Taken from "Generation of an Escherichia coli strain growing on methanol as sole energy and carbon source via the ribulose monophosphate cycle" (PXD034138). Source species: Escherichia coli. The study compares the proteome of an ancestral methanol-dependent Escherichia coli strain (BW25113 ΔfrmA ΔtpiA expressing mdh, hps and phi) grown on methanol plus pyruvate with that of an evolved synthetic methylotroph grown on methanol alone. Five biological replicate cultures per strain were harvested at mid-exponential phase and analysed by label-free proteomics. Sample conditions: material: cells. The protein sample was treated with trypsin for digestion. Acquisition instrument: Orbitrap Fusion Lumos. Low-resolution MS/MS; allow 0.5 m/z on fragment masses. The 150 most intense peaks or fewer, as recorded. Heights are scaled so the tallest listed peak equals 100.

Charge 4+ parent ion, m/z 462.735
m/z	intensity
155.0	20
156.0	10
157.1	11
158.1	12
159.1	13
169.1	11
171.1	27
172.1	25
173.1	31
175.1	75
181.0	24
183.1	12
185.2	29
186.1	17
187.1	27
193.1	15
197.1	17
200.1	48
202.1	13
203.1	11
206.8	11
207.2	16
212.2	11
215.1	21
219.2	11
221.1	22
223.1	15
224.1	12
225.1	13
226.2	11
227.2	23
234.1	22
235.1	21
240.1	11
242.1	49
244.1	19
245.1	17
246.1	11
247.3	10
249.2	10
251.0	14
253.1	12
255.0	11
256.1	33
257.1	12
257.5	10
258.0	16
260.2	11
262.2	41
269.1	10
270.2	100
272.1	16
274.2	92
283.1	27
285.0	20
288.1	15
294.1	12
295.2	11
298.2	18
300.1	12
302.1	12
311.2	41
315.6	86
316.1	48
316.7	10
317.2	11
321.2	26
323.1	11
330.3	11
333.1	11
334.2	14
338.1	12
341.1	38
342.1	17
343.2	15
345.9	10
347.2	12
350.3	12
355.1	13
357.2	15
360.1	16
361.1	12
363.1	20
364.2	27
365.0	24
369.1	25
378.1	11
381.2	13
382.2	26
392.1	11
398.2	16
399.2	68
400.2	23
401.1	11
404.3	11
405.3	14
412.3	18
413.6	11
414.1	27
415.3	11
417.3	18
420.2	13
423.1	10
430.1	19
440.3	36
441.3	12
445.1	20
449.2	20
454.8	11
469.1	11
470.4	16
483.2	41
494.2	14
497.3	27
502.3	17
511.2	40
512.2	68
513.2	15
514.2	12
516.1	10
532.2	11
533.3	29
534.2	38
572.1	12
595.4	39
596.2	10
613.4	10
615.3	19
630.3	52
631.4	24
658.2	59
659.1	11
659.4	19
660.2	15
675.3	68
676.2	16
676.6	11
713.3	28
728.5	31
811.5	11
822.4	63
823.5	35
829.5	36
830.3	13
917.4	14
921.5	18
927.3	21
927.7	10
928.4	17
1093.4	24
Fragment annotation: 175.1 (y(1)); 262.2 (y(2)); 399.2 (y(3)); 200.1 (y(3)^2); 512.2 (y(4)); 675.3 (y(5)); 822.4 (y(6)); 921.5 (y(7)); 1093.4 (y(9)); 155.0 (b(2)); 311.2 (b(3)); 440.3 (b(4)); 511.2 (b(5)); 256.1 (b(5)^2); 658.2 (b(6)); 927.3 (b(9)); 157.1 (y(1)-H2O); 244.1 (y(2)-H2O); 381.2 (y(3)-H2O); 382.2 (y(3)-NH3); 283.1 (a(3)); 400.2 (y(3) 13C); 441.3 (b(4) 13C); 513.2 (y(4) 13C); 659.1 (b(6) 13C); 676.2 (y(5) 13C); 823.5 (y(6) 13C)
Rank 1: PGREAFPGDVFYLHSR
ID confidence: confident
Modifications: none; Theoretical neutral mass: 1846.9115 Da; Intensity explained: 28%; Backbone bonds with an ion: 13 of 15; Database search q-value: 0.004; Source protein: ATP synthase subunit alpha (atpA, P0ABB2); Protein positions: 281-296; Residues the ladder does not order: P1-G2, G8-D9